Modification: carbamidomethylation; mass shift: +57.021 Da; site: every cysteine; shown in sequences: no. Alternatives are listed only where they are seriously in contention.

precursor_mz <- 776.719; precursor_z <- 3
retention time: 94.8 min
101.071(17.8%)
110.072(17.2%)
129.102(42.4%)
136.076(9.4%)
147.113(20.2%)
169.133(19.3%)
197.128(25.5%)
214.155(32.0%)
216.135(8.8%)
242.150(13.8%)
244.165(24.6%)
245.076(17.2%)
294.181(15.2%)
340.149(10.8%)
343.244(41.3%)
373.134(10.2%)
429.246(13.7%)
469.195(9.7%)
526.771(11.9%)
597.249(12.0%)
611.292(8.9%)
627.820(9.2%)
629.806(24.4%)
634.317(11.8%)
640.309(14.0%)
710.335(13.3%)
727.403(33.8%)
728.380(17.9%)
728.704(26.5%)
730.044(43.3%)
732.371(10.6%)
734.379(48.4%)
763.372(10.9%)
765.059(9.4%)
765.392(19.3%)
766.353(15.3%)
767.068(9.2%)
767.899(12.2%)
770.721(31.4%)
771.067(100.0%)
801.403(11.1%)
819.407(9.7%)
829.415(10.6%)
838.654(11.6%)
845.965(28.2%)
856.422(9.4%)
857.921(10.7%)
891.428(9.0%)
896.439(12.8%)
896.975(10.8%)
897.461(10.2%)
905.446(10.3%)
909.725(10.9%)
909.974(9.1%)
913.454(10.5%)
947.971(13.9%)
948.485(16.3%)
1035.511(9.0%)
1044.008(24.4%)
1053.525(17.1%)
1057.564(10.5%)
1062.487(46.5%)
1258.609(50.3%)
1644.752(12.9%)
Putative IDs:
* QLDEQLSKQPVGNQEMENLK (fairly confident)
Molecular formula: C97H162N28O36S
Theoretical neutral mass: 2327.1427 Da
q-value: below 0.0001
Residues the ladder does not order: Q1-L2, D3-L6, S7-Q9, P10-V11, G12-N13, E17-L19
Annotated peaks: y11 at 1258.609, y9 at 1062.487, y1-H2O at 129.102, a2 at 214.155, precursor-H2O+++ at 770.721, y11++ at 629.806, y18++ at 1044.008, y1 at 147.113, a1 at 101.071, b9-NH3 at 1053.525, b2 at 242.150, b6-NH3 at 710.335, b5-NH3 at 597.249, b9-H2O++ at 526.771, y5 at 634.317, y14++ at 801.403, y6 at 763.372, b3-NH3 at 340.149, b16++ at 913.454, internal DEQ at 373.134, b4-NH3 at 469.195, y7 at 891.428, y18-NH3++ at 1035.511

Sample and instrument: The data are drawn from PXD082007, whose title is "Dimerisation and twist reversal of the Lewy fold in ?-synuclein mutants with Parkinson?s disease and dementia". Taxon: Homo sapiens. The sample: material: brain; extract: sarkosyl-insoluble fraction; clinical group: Parkinson's disease; method: label-free LC-MS/MS, Q Exactive Plus. Enzyme: trypsin. The technique used to fragment the peptides was HCD.